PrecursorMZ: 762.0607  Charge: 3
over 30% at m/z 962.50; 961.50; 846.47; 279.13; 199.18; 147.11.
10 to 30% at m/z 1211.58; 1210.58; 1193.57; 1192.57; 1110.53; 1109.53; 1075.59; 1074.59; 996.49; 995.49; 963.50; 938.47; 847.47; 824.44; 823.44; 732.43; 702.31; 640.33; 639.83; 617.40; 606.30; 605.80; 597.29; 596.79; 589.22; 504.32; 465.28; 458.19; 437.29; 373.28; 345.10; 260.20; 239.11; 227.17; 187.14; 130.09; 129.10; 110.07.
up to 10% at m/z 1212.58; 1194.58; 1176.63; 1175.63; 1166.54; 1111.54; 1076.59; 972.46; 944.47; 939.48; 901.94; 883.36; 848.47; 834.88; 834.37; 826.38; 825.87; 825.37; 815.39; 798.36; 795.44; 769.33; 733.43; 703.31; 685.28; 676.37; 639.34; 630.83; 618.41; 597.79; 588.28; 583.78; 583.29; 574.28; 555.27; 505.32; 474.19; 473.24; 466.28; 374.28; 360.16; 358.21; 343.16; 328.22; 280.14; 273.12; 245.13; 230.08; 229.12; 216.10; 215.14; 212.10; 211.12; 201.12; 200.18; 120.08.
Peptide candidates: {"IITHPNFNGNTLDNDIMLIK picked at isotope +1": "90%", "KNDVVETKPTPKEAEAEAEAK": "5%"}
More than one sequence is compatible with the scan.
Modified residues: none
Chemical formula: C101H163N27O31S
Calculated monoisotopic mass: 2282.1729 Da
Share of listed intensity explained: 57%
Cleavages seen: 15 of 19
Precursor neutral mass: 2283.160 Da (M+1 peak)
Order not shown by the fragments: P5-N6, N8-N10
Fragment assignments (top candidate): 110.07 is H immonium; 120.08 is F immonium; 129.10 is y1-H2O+; 130.09 is y1-NH3+; 147.11 is y1+; 187.14 is y3++; 199.18 is a2+; 227.17 is b2+; 260.20 is y2+; 328.22 is b3+; 373.28 is y3+; 374.28 is y3+ iso1; 437.29 is a4+; 465.28 is b4+; 466.28 is b4+ iso1; 504.32 is y4+; 505.32 is y4+ iso1; 588.28 is y10++; 596.79 is b11-NH3++ or b11-H2O++; 605.80 is b11++; 617.40 is y5+; 618.41 is y5+ iso1; 676.37 is b6+; 732.43 is y6+; 733.43 is y6+ iso1; 823.44 is b7+; 824.44 is b7+ iso1; 846.47 is y7+; 847.47 is y7+ iso1; 944.47 is y8-NH3+; 961.50 is y8+; 962.50 is y8+ iso1; 1074.59 is y9+; 1075.59 is y9+ iso1; 1175.63 is y10+; 1192.57 is b11-NH3+; 1193.57 is b11-NH3+ iso1

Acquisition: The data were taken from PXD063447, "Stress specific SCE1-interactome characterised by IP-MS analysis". Material from Arabidopsis thaliana was analysed. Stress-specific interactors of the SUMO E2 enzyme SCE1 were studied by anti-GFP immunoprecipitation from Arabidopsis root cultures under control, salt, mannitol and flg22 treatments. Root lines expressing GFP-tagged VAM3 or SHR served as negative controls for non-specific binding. The sample: material: root culture anti-GFP immunoprecipitate; genotype: pMDS1-SHR (GFP negative control line). Proteins were subjected to digestion with trypsin. Data acquired on Q Exactive. Fragment masses are of low resolution, good to about 0.5 m/z.